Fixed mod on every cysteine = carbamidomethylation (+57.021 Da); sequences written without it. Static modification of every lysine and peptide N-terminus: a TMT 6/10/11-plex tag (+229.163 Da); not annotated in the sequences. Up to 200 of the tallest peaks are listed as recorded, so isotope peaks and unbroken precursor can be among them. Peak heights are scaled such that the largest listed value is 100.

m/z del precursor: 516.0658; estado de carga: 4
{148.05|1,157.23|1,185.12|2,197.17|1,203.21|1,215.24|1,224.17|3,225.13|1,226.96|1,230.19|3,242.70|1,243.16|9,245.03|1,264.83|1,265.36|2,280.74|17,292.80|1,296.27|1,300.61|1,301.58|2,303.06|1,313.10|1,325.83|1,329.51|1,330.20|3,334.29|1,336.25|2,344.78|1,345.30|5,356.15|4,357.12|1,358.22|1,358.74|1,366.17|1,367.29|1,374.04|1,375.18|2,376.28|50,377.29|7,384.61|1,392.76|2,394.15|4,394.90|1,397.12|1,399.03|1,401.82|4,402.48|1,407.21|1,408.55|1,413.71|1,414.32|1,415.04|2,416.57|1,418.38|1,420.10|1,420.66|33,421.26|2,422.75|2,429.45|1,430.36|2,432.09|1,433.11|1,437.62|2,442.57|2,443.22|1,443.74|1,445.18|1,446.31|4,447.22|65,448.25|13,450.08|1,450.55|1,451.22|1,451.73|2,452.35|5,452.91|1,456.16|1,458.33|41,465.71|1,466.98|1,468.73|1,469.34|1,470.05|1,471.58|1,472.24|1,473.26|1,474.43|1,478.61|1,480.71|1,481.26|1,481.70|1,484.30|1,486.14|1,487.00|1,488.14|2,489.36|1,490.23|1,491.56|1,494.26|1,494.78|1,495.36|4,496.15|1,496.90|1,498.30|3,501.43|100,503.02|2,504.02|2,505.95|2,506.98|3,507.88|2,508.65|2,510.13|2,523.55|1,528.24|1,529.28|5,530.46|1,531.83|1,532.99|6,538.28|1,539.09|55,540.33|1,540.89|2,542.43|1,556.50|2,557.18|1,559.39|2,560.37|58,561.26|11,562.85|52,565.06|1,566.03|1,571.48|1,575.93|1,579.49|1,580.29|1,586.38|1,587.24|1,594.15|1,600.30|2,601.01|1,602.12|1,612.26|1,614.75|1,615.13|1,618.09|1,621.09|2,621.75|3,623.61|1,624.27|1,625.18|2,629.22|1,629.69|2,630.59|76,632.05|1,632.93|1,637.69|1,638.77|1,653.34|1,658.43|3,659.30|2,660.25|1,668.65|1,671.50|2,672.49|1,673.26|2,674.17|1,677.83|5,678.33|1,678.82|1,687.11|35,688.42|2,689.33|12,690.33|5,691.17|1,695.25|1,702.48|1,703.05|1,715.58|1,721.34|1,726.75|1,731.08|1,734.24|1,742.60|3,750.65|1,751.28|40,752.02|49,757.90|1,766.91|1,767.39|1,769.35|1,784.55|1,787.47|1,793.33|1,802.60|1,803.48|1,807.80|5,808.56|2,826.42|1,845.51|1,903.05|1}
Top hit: SLVEEDKLELAK
Probability correct: 99%
Close rivals: none
PTMs: only the fixed ones | Molecular formula: C84[13C]12H164N17[15N]3O28 | Calculated monoisotopic mass: 2060.2338 Da | Precursor error: +0.2 ppm | Matched intensity: 53% | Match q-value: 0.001 | Stretches of unproven order: S1-V3, E5-D6
Matched peaks: 224.17 y2++; 280.74 y3++; 345.30 y4++; 376.28 y1; 377.29 y1 iso1; 401.82 y5++; 447.22 y2; 448.25 y2 iso1; 451.73 b6++; 501.43 a3; 529.28 b3; 530.46 b3 iso1; 560.37 y3; 561.26 y3 iso1; 630.59 b7++; 658.43 b4; 687.11 b8++; 689.33 y4; 690.33 y4 iso1; 751.28 b9++

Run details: The origin of the sample is Paulinella chromatophora. Experimental condition: material: cells; channels: 10 differential centrifugation fractions plus whole cell lysate. The peptides result from digestion with trypsin. Measured on Orbitrap Fusion Lumos (CID). MS2 resolution: low (0.5 m/z tolerance).